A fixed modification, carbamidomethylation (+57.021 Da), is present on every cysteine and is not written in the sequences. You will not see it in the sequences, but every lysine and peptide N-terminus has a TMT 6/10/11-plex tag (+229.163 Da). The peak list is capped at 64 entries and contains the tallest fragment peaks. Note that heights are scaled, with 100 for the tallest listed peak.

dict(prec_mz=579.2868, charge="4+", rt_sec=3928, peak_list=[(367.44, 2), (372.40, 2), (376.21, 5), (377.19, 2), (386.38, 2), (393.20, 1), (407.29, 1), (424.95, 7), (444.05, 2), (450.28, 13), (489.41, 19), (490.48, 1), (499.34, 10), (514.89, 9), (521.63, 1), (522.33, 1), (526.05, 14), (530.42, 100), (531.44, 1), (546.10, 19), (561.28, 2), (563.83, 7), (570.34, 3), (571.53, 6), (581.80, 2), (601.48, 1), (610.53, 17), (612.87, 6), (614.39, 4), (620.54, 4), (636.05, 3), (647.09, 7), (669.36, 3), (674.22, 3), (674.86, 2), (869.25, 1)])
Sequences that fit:
1) NAS[Phospho]AS[Phospho]FQELEDKK (99%)
Molecular formula: C86[13C]12H161N20[15N]3O36P2
Monoisotopic mass: 2313.1263 Da
Explained intensity: 39%
Backbone bonds with an ion: 6 of 12
Protein: DnaJ homolog subfamily C member 2 (DNAJC2, Q99543)
Order taken from the database: N1-F6, D11-K12
Peak annotations:
376.21 → y1
424.95 → y3²⁺
489.41 → y4²⁺
546.10 → y5²⁺
610.53 → y6²⁺
450.28 → y7³⁺
612.87 → b8²⁺
669.36 → b9²⁺
563.83 → b8-H3PO4²⁺
620.54 → b9-H3PO4²⁺
499.34 → b7-H3PO4²⁺ or y8³⁺
377.19 → y1 M+1

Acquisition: Sample species: Homo sapiens. Sample details: strain: HEK293T; material: cells; extract: phosphopeptide enrichment (Fe-NTA); fraction: 4. The proteins had been digested by trypsin. Measured on Orbitrap Fusion Lumos (CID). Fragment m/z values are accurate only to about 0.5.